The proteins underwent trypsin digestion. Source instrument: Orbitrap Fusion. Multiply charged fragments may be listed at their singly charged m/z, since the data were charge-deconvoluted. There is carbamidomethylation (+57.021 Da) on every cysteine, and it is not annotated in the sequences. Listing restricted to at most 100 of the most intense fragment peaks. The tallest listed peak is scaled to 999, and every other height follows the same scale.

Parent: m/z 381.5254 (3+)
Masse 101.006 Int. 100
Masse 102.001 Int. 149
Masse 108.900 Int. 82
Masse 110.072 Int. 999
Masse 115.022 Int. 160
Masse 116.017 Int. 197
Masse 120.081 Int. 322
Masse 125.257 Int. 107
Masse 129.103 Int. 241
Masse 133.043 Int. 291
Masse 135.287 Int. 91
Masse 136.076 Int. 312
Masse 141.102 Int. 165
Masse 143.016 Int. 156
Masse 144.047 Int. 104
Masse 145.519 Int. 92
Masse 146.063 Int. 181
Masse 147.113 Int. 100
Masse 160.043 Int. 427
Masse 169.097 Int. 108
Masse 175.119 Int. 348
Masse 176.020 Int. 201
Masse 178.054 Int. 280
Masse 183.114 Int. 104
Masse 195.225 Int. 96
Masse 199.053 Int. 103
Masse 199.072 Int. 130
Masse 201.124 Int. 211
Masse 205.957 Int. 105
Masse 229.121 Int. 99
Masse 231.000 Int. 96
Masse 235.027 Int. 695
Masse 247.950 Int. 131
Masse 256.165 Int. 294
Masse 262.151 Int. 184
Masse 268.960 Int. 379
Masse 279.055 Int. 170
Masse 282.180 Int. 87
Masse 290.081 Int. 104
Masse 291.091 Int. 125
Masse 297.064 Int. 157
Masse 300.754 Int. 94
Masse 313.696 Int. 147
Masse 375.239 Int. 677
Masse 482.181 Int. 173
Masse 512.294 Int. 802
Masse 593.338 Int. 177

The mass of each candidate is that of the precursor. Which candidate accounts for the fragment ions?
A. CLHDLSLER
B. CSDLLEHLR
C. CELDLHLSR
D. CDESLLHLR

The answer is C. b and y ions matched to peaks: 1 for A, 1 for B, 5 for C and 1 for D.

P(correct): 95%
Explained peaks: 110.072: imm. H | 133.043: a1 | 175.119: y1 | 262.151: y2 | 290.081: b2 | 375.239: y3 | 512.294: y4